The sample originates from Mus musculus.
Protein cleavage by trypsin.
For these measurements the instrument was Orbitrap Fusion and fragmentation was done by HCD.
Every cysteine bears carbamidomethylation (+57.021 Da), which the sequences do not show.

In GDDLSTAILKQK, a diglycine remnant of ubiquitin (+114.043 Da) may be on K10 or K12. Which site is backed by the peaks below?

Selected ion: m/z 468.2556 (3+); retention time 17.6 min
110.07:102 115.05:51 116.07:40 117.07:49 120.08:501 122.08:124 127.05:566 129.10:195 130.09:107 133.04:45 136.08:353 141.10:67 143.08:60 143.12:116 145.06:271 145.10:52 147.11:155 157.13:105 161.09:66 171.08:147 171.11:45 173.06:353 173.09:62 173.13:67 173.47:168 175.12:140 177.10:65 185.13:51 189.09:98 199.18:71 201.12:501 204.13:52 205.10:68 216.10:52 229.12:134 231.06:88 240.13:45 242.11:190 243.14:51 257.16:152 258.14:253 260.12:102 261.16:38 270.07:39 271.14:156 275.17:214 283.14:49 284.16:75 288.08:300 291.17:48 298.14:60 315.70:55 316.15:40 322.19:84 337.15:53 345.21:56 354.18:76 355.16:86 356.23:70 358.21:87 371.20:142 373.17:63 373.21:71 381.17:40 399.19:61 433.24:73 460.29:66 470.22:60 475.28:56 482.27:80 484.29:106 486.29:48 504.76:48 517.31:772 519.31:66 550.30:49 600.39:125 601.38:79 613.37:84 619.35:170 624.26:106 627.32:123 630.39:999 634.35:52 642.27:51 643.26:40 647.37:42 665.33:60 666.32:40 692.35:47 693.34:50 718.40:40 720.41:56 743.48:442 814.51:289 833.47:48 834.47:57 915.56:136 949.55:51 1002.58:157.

With the modification on K10 there is a fit to y1+ at 147.11 and y2+ at 275.17; with it on K12 there is not. The site of modification is K10; the peptide is GDDLSTAILK[GG]QK.

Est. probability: 0.99
What each peak is: y1+ = 147.11; y2+ = 275.17; y3+ = 517.31; y4+ = 630.39; y4++ = 315.70; y5+ = 743.48; y6+ = 814.51; y7+ = 915.56; y8+ = 1002.58; b2+ = 173.06; b3+ = 288.08; y1-H2O+ = 129.10; y1-NH3+ = 130.09; y2-H2O+ = 257.16; y2-NH3+ = 258.14; y4-NH3+ = 613.37; b3-H2O+ = 270.07; b7-H2O+ = 642.27; a2+ = 145.06; internal STA-H2O = 242.11; internal STA = 260.12; internal DLS-H2O = 298.14; internal DLS = 316.15; internal LSTA = 373.21